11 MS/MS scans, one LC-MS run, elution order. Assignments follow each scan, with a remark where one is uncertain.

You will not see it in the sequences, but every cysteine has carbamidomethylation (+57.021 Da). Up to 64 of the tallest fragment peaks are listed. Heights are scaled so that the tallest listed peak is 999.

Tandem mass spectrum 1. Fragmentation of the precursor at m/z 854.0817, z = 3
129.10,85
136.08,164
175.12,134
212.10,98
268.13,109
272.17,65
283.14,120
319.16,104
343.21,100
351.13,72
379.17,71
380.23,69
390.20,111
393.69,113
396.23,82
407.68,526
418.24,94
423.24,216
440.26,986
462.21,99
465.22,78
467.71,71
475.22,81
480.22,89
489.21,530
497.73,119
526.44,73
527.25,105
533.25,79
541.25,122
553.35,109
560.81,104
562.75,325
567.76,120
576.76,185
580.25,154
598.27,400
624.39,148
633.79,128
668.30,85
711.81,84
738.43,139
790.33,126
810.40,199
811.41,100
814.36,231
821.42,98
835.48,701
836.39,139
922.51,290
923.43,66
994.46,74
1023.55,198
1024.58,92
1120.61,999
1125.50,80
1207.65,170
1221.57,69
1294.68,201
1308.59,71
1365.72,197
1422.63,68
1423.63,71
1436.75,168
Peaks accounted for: y1 (175.12), y3 (343.21), y4 (440.26), y5 (553.35), y6 (624.39), y7 (738.43), y8 (835.48), y8++ (418.24), y9 (922.51), y10 (1023.55), y11 (1120.61), y11++ (560.81), y12 (1207.65), y13 (1294.68), y14 (1365.72), y15 (1436.75), b6 (580.25), b8 (814.36), b8++ (407.68), b9++ (489.21), b10++ (562.75), b11++ (598.27), b12++ (633.79), y4-NH3 (423.24), b13-H2O++ (668.30), b14-H2O (1422.63), b14-H2O++ (711.81), int PN (212.10), int PNA (283.14), int SPGH (379.17), int PNAL (396.23), imm(Y) (136.08), b14-H2O iso1 (1423.63)
Likeliest peptide: (carb)-ASPGHSPHYFAASSPTSPNALPPAR, probability 0.99
Modified residues: carbamylation on the N-terminus | Order taken from the database: A1-S6, P7-H8, P23-A24

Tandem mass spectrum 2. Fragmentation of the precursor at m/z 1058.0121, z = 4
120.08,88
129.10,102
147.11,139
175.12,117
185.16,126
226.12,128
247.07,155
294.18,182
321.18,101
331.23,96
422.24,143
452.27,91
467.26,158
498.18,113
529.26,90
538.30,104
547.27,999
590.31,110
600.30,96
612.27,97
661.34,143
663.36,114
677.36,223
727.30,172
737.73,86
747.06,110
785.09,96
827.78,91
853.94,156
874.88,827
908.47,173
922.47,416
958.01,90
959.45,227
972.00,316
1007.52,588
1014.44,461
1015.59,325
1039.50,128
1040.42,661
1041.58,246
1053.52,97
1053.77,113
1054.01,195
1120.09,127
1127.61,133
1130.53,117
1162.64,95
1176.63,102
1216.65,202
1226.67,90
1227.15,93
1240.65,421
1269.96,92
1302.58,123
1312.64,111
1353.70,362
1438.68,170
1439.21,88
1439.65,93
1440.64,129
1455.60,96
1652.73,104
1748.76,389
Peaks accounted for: y1 (147.11), y2 (294.18), y3 (422.24), y8 (1130.53), y10 (1302.58), y11 (1439.65), y14 (1748.76), y14++ (874.88), y26++ (1438.68), y26+++ (959.45), b13 (1216.65), b14 (1353.70), b14++ (677.36), b19++ (853.94), b20++ (922.47), b21++ (972.00), b22++ (1007.52), b24++ (1120.09), b24+++ (747.06), b25++ (1176.63), b26+++ (827.78), b37+++ (1269.96), b38+++ (1312.64), y1-H2O (129.10), b12-H2O (1127.61), b13-NH3++ (600.30), a2 (185.16), parent-H2O++++ (1053.52), parent-NH3++++ (1053.77), int PQ (226.12), imm(F) (120.08), y11 iso1 (1440.64)
Likeliest peptide: VLGGQERPGPGPAHPGGAAHVAPQLQ(deam)PPDHGDWTYEEQFK, probability 0.50; else VLGGQERPGPGPAHPGGAAHVAPQLQPPDHGDWTYEEQFK with an M+1 precursor, probability 0.35

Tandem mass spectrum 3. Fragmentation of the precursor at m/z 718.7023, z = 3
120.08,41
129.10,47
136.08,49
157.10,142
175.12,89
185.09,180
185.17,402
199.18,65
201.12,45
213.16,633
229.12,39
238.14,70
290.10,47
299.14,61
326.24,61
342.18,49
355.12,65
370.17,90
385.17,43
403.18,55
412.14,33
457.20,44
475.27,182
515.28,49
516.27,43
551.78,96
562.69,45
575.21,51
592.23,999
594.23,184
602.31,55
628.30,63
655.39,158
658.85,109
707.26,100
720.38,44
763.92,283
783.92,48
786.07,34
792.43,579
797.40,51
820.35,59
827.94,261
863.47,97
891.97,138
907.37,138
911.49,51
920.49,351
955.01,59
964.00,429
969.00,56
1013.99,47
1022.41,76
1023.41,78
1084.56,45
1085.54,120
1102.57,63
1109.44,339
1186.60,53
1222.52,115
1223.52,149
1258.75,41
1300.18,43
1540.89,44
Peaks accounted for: y1 (175.12), y4 (475.27), y4++ (238.14), y10++ (551.78), y11++ (602.31), y12++ (658.85), y14++ (763.92), y15++ (792.43), y16++ (827.94), y17++ (863.47), y18++ (891.97), y19++ (920.49), y20++ (964.00), y10-H2O (1084.56), y10-NH3 (1085.54), y19-H2O++ (911.49), y20-H2O++ (955.01), int PSGG (299.14), int PSGGA (370.17), int PSQSLD (628.30)
Likeliest peptide: (carb)-SPSGGAAGPLLTPSQSLDGSRR, probability 0.99
Modified residues: carbamylation on the N-terminus | Order taken from the database: S1-P2, P9-L10, P13-D18, G19-R21

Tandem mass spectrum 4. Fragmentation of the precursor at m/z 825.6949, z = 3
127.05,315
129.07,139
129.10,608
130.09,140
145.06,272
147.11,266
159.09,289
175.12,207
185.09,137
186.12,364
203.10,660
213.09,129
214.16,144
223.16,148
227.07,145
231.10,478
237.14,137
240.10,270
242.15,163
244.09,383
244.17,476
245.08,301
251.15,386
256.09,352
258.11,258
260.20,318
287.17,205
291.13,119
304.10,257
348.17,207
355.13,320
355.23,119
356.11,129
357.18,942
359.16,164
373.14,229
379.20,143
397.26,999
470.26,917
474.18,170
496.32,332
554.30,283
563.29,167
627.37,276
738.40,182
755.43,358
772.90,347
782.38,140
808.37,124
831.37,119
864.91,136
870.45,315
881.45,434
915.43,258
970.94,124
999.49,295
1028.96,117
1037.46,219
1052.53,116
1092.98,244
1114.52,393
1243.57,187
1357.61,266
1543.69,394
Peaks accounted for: y1 (147.11), y2 (260.20), y3 (397.26), y4 (496.32), y5 (627.37), y6 (755.43), y7 (870.45), y8 (999.49), y9 (1114.52), y10 (1243.57), y11 (1357.61), y12 (1543.69), y14++ (864.91), y15++ (915.43), y17++ (1037.46), b1 (145.06), y1-H2O (129.10), y1-NH3 (130.09), y6-NH3 (738.40), y16-H2O++ (970.94), y18-NH3++ (1092.98), b2-H2O (256.09), int TGK (287.17), int EQD-H2O (355.13), int EQD (373.14), int QDET (474.18), imm(W) (159.09)
Likeliest peptide: (carb)-TEQDETGKWNEDEDQMVHLK, probability 0.99
Modified residues: carbamylation on the N-terminus | Order taken from the database: E2-Q3, D4-E5, G7-K8

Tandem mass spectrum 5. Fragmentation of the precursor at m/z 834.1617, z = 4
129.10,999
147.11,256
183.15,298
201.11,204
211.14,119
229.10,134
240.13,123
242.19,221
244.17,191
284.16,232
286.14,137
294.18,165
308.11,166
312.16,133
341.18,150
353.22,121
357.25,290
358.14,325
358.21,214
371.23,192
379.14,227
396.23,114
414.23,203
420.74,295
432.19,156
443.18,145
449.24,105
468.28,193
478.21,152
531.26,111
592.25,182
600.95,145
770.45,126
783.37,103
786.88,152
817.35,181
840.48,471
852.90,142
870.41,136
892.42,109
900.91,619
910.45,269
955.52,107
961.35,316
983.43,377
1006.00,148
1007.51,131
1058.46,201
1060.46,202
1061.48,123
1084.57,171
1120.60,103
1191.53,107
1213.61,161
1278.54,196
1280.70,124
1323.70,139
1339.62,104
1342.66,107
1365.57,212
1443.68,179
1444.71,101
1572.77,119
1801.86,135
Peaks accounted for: y1 (147.11), y3 (357.25), y7 (840.48), y7++ (420.74), y8 (955.52), y9 (1084.57), y10 (1213.61), y11 (1342.66), y12 (1443.68), y13 (1572.77), y13++ (786.88), y15++ (900.91), y15+++ (600.95), y17++ (1006.00), b3 (414.23), b11 (1323.70), y2-H2O (242.19), y4-H2O (468.28), y18-H2O++ (1061.48), b3-H2O (396.23), a1 (129.10), int DPK (341.18), int IKE-H2O (353.22), int PME (358.14), int IKE (371.23), int EPSE (443.18)
Likeliest peptide: (carb)-IKEPIKEPSEEPLPMETEEEDPKEEPIK, probability 0.90
Modified residues: carbamylation on the N-terminus | Order taken from the database: I1-E3, P4-E11, P12-L13, P14-M15, P22-E25, P26-I27

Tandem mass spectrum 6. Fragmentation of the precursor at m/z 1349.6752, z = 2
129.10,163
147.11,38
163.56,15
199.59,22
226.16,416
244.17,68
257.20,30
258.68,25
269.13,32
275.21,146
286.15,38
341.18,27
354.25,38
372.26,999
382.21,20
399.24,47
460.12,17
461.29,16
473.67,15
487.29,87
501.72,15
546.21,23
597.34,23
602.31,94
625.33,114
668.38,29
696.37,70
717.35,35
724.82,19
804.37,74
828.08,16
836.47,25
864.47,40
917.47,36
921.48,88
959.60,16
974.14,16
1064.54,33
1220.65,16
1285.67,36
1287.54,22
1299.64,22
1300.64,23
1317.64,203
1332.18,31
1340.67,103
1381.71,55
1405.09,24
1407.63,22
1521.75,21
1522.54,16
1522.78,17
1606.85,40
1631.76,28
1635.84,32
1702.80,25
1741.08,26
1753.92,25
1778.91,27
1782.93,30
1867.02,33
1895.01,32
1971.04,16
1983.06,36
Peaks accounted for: y1 (147.11), y2 (275.21), y3 (372.26), y4 (487.29), y5 (602.31), y6 (717.35), y7 (804.37), y8 (917.47), y9 (1064.54), y12 (1381.71), b2 (286.15), b3 (399.24), b5 (625.33), b6 (696.37), b8 (864.47), b9 (921.48), b13 (1317.64), b15 (1521.75), y1-H2O (129.10), y2-H2O (257.20), y3-H2O (354.25), b2-NH3 (269.13), b3-NH3 (382.21), b13-H2O (1299.64), a5 (597.34), a8 (836.47), parent-H2O++ (1340.67), int PK (226.16), int DPK (341.18), b13-H2O iso1 (1300.64)
Likeliest peptide: ERIPEAPAGPPSDFGLFLSDDDPKK, probability 0.99
Modified residues: none | Order taken from the database: E1-R2, P4-E5, P7-A8, P10-D13, F14-G15

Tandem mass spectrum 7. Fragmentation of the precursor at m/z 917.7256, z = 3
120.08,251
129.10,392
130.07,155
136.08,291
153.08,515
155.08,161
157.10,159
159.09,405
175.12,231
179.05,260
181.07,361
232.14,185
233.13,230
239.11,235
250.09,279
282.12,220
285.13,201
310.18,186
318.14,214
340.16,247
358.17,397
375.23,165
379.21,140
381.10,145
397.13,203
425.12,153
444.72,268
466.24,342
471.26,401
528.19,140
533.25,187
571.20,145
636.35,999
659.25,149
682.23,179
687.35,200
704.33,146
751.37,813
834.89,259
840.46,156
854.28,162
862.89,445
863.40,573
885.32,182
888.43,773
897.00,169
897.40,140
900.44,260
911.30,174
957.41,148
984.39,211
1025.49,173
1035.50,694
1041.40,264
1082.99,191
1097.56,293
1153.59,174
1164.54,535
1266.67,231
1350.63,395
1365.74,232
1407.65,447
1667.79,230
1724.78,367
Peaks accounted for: y1 (175.12), y2 (232.14), y3 (379.21), y4 (466.24), y6 (636.35), y7 (751.37), y8 (888.43), y8++ (444.72), y9 (1035.50), y10 (1164.54), y11 (1350.63), y12 (1407.65), y12++ (704.33), y15 (1724.78), y15++ (862.89), b1 (181.07), b2 (282.12), b4 (571.20), b5-NH3 (682.23), b7-NH3 (854.28), b8-NH3 (911.30), a1 (153.08), int GV-CO (129.10), int GP (155.08), int GV (157.10), int FH (285.13), int GPY (318.14), imm(F) (120.08), imm(Y) (136.08), imm(W) (159.09), y15++ iso1 (863.40)
Likeliest peptide: (carb)-HTCEQGDGVGPYGWEFHDGLSFGR, probability 0.99
Modified residues: carbamylation on the N-terminus | Order taken from the database: C3-E4, Q5-V9, G10-Y12, G19-L20

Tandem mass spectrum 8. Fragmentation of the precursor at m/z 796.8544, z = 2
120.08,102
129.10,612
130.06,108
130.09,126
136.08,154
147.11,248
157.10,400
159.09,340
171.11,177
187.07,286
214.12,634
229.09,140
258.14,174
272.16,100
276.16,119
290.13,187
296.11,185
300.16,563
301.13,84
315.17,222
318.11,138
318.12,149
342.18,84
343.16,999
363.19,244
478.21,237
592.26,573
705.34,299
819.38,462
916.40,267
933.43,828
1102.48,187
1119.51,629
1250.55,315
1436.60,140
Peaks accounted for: y1 (147.11), y2 (276.16), y3 (363.19), y4 (478.21), y5 (592.26), y6 (705.34), y7 (819.38), y8 (933.43), y9 (1119.51), y10 (1250.55), y12 (1436.60), b1 (157.10), b2 (214.12), b3 (343.16), y1-NH3 (130.09), y2-H2O (258.14), y8-NH3 (916.40), y9-NH3 (1102.48), a1 (129.10), a3 (315.17), int GE (187.07), int NN (229.09), int MW-CO (290.13), int WN (301.13), int GEM (318.11), int MW (318.12), int NNL (342.18), imm(W) (159.09)
Likeliest peptide: (carb)-LGEMWNNLNDSEK, probability 0.99
Modified residues: carbamylation on the N-terminus | Order taken from the database: none

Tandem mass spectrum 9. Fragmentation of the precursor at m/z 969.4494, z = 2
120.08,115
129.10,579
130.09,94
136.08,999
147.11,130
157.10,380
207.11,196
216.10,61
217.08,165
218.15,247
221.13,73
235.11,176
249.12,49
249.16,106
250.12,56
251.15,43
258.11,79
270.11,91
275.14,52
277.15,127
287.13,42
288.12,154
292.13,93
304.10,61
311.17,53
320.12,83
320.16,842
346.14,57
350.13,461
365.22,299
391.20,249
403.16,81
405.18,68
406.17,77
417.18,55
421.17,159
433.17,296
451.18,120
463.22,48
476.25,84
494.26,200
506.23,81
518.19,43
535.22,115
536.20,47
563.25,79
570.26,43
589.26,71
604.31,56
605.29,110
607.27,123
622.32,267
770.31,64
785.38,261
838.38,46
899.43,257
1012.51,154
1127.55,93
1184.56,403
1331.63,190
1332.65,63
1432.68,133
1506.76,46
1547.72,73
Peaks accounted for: y1 (147.11), y2 (218.15), y3 (365.22), y4 (494.26), y5 (622.32), y6 (785.38), y7 (899.43), y8 (1012.51), y9 (1127.55), y10 (1184.56), y11 (1331.63), y12 (1432.68), b1 (157.10), b2 (320.16), b3 (391.20), b4 (506.23), b5 (607.27), y1-NH3 (130.09), y4-H2O (476.25), y5-H2O (604.31), y5-NH3 (605.29), b5-H2O (589.26), a1 (129.10), int YA-CO (207.11), int DT (217.08), int TF-CO (221.13), int YA (235.11), int TF (249.12), int QE (258.11), int ADT-H2O (270.11), int ADT (288.12), int YQ (292.13), int FGD (320.12), int YAD (350.13), int YQE-H2O (403.16), int QEF (405.18), int NYQ (406.17), int YQE (421.17), int YADT (451.18), int NYQE (535.22), imm(F) (120.08), imm(Y) (136.08)
Likeliest peptide: (carb)-IYADTFGDINYQEFAK, probability 0.99
Modified residues: carbamylation on the N-terminus | Order taken from the database: none

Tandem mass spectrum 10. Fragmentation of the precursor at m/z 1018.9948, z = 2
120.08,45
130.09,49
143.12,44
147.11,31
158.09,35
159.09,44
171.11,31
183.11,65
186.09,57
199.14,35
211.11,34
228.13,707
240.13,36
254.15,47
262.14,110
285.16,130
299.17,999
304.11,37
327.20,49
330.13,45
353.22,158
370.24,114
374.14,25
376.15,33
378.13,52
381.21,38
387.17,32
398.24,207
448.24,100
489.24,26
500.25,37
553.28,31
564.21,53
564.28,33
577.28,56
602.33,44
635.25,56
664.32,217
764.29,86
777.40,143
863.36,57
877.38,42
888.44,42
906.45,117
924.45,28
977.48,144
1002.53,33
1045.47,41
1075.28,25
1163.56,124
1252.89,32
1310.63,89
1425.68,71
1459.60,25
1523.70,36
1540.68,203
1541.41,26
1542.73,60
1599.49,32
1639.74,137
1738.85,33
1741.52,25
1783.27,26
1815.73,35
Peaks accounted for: y1 (147.11), y2 (262.14), y4 (448.24), y5 (577.28), y6 (664.32), y7 (777.40), y8 (906.45), y9 (977.48), y10 (1163.56), y11 (1310.63), y13 (1540.68), y14 (1639.74), b2 (228.13), b3 (299.17), b4 (398.24), y1-NH3 (130.09), y8-H2O (888.44), b2-NH3 (211.11), b4-NH3 (381.21), a4 (370.24), int AV-CO (143.12), int NA-CO (158.09), int AV (171.11), int NA (186.09), int VV (199.14), int NAV (285.16), int SES (304.11), int VN(deam)D (330.13), int N(deam)DF (378.13), int WAE (387.17), int WAEI (500.25), int N(deam)DFW (564.21), imm(F) (120.08), imm(W) (159.09)
Likeliest peptide: LNAVVN(deam)DFWAEISESVDK, probability 0.99
Modified residues: deamidation on N6 | Order taken from the database: L1-N2, N6-D7, S15-V16

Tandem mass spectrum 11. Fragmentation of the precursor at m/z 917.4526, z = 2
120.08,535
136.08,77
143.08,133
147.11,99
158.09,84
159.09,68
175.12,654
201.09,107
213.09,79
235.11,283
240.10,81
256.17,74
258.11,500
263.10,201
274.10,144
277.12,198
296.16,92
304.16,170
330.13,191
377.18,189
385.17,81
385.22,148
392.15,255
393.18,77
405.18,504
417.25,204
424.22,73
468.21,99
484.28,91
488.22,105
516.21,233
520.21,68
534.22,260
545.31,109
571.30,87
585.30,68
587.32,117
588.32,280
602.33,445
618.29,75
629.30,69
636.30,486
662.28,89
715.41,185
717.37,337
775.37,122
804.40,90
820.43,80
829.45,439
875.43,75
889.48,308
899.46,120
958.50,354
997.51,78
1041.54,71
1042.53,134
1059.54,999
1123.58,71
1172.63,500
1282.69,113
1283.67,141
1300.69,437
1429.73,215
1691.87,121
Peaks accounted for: y1 (175.12), y2 (304.16), y3 (417.25), y4 (545.31), y5 (602.33), y6 (715.41), y7 (829.45), y8 (958.50), y9 (1059.54), y10 (1172.63), y11 (1300.69), y12 (1429.73), b1 (143.08), b2 (258.11), b3 (405.18), b4 (534.22), b5 (662.28), b6 (775.37), y1-NH3 (158.09), y5-NH3 (585.30), y11-NH3 (1283.67), b2-H2O (240.10), b4-H2O (516.21), a3 (377.18), int DF-CO (235.11), int DF (263.10), int FE (277.12), int DFE (392.15), int DFEQ (520.21), imm(F) (120.08)
Likeliest peptide: (carb)-VDFEQLTENLGQLER, probability 0.99
Modified residues: carbamylation on the N-terminus | Order taken from the database: none

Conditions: Source organism: Homo sapiens. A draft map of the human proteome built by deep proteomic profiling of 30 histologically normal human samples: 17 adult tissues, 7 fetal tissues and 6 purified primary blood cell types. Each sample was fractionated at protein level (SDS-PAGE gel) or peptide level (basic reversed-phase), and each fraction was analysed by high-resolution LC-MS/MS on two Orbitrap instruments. Experimental condition: clinical group: histologically normal; time: adult; material: monocytes; extract: basic reversed-phase peptide fractionation; method: basic reversed-phase fractionation, LTQ Orbitrap Elite; fraction: 12. The protease used was trypsin. Fragmentation | HCD.